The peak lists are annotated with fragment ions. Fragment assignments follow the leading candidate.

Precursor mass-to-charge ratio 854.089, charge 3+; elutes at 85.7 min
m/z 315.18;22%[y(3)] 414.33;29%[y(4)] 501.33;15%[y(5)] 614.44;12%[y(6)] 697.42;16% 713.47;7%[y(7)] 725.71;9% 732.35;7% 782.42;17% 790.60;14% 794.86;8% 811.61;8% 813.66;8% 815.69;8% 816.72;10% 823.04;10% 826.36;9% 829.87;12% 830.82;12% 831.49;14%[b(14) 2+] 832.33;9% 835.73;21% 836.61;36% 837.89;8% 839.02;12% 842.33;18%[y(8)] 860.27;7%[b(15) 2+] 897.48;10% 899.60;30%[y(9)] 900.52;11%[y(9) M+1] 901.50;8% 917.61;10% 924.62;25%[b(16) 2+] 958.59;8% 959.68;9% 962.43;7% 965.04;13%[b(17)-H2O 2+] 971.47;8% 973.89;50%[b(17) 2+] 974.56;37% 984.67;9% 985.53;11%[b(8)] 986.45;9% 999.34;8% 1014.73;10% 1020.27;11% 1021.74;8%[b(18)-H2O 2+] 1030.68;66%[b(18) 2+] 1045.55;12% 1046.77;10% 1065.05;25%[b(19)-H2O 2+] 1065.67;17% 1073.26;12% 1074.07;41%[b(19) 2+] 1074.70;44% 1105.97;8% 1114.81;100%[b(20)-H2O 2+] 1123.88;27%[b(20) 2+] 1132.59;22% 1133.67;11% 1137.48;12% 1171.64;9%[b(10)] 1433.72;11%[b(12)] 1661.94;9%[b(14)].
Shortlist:
#1 EIYDM[+15.9949]FGLGEYVEVGEVLSVPAK	almost certain, 99%
PTMs: oxidation on M5 | Matched intensity: 51% | Backbone bonds with an ion: 10 of 22 | Neutral mass: 2559.245 Da | Order not shown by the fragments: E1-L8, G9-E10, Y11-V12, E13-V14, P21-K23

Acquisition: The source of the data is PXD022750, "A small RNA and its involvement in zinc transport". The sample was obtained from Haloferax volcanii. The study characterises the small RNA s479 of the halophilic archaeon Haloferax volcanii by comparing a s479 deletion strain with the wild type. Triplicate cultures of each strain were split into cytosolic and membrane fractions, and each fraction was analysed by label-free GeLC-MS/MS to find proteins under s479 control. Sample details: strain: H66; genotype: wild type; material: cells; extract: cytosolic fraction; medium: Hv-Ca medium with uracil; time: exponential phase (OD650 0.6-0.74). The enzyme used for digestion was trypsin. Spectra were acquired by CID fragmentation; the instrument was LTQ Orbitrap Velos. MS2 resolution: low (0.5 m/z tolerance).